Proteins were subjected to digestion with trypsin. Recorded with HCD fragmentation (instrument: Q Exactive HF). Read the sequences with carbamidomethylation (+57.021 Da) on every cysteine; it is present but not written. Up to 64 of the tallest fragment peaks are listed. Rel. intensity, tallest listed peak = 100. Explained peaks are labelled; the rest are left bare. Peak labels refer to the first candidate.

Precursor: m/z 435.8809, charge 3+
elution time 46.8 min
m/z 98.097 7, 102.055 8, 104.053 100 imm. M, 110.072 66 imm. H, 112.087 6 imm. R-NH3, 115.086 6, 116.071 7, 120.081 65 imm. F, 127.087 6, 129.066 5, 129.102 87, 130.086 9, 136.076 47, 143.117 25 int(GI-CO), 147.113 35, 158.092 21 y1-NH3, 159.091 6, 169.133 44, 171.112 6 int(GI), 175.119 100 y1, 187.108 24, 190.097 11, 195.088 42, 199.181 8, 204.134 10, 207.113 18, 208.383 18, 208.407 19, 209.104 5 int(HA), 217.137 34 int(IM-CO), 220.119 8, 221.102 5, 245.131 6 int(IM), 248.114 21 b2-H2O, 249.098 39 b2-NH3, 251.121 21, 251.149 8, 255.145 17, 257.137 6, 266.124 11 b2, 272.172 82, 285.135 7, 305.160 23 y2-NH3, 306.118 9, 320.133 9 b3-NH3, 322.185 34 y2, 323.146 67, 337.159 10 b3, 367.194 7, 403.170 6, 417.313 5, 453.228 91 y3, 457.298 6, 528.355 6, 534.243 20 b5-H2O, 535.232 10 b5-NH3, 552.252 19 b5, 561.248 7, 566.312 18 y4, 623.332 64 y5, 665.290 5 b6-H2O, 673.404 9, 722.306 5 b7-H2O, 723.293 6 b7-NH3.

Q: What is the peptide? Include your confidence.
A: {"QHATNMGIMFR": 0.99}

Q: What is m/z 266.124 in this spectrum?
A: At m/z 266.124 the ion is b2, which denotes the first 2 residues (QH), charge 1+.

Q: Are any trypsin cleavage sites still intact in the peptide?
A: Missed sites: 0.